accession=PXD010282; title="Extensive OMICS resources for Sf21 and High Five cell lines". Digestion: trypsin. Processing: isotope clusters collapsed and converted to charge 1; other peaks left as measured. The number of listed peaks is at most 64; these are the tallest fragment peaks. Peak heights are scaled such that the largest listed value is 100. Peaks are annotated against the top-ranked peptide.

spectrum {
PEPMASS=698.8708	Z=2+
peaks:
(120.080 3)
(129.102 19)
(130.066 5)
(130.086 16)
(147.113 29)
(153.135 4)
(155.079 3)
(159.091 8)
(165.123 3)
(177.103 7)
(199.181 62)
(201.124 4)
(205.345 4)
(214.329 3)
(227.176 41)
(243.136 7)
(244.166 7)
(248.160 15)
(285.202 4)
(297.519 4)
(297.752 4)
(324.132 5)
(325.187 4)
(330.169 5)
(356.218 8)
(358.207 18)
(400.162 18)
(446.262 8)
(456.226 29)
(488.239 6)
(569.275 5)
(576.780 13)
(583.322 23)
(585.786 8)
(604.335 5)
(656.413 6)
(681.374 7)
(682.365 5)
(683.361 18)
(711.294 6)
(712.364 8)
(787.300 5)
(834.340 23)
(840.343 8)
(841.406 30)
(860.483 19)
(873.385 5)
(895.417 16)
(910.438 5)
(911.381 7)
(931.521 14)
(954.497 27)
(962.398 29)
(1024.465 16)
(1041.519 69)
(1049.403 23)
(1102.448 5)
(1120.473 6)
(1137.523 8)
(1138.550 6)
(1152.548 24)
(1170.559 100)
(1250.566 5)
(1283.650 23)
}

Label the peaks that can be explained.
147.113  y1
446.262  y4
583.322  y5
712.364  y6
841.406  y7
954.497  y8
1041.519  y9
1170.559  y10
585.786  y10^2
1283.650  y11
227.176  b2
356.218  b3
569.275  b10^2
129.102  y1-H2O
130.086  y1-NH3
1152.548  y10-H2O
576.780  y10-H2O^2
199.181  a2
201.124  int. SL
243.136  int. LE
324.132  int. HDA

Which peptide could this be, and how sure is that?
ILESLEEHDAIK
Posterior probability: 0.99

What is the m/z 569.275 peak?
That's b10^2 at m/z 569.275, in other words the first 10 residues (ILESLEEHDA), charge 2+.

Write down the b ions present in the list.
b2, b3 and b10.